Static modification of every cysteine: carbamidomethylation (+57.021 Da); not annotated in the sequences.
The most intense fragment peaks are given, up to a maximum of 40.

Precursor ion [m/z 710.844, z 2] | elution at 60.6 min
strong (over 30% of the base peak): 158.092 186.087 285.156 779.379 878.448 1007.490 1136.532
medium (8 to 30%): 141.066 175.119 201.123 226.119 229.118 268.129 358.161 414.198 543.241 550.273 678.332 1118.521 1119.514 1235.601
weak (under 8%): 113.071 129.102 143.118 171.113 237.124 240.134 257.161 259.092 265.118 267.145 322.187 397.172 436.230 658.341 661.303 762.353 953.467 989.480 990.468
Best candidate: NAVEEVTQNNFR
ID confidence: 99%
Molecular formula: C59H93N19O22
Matched intensity: 93%
Backbone bonds with an ion: 10 of 11
Species: Homo sapiens
Neutral mass: 1419.673 Da
Order taken from the database: N1-A2
Peak assignments:
* 143.118 = internal-AV-CO
* 158.092 = a2+
* 171.113 = internal-AV
* 175.119 = y1+
* 186.087 = b2+
* 201.123 = internal-VT
* 229.118 = internal-VE
* 257.161 = a3+
* 259.092 = internal-EE
* 267.145 = b3-H2O+
* 268.129 = b3-NH3+
* 285.156 = b3+
* 322.187 = y2+
* 358.161 = internal-VEE
* 397.172 = b4-NH3+
* 414.198 = b4+
* 436.230 = y3+
* 543.241 = b5+
* 550.273 = y4+
* 661.303 = y5-NH3+
* 678.332 = y5+
* 762.353 = y6-NH3+
* 779.379 = y6+
* 878.448 = y7+
* 989.480 = y8-H2O+
* 990.468 = y8-NH3+
* 1007.490 = y8+
* 1118.521 = y9-H2O+
* 1119.514 = y9-NH3+
* 1136.532 = y9+
* 1235.601 = y10+

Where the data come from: Species: Homo sapiens. Experimental condition: extract: depleted plasma, basic reversed-phase peptide fraction; fraction: 4. Tandem mass spectra were obtained by HCD.